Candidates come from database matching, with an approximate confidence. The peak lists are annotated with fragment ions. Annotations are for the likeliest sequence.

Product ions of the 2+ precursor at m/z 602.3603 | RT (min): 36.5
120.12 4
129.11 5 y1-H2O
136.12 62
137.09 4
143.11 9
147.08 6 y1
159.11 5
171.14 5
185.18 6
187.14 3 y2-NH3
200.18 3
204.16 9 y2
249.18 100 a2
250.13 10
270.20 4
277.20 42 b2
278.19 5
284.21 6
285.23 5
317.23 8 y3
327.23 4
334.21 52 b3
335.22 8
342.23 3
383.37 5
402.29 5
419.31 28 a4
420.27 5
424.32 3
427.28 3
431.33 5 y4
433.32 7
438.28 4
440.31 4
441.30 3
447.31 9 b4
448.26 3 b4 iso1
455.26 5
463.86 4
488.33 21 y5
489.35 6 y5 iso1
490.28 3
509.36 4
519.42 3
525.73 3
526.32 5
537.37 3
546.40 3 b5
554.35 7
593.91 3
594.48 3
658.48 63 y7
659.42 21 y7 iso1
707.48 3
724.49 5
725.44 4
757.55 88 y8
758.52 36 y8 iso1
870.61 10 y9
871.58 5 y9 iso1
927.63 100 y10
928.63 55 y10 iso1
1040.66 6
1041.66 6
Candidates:
1. YLGIVGLGNIGK: 99%
Chemical formula: C56H94N14O15
Monoisotopic mass: 1202.7023 Da
Error: +3.1 ppm
Bonds covered: 9 of 11
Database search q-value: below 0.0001
Taxon: Nitrosopumilus maritimus
Observed mass: 1202.706 Da
Residues the ladder does not order: Y1-L2, G6-L7

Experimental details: The specimen is from Nitrosopumilus maritimus SCM1. Sample conditions: strain: SCM1; material: whole cells; medium: trace metal clean medium with 1 mM ammonia. Enzyme used for proteolysis: trypsin. Note that the instrument was Orbitrap Fusion. Expect fragment mass errors of up to 0.5 m/z.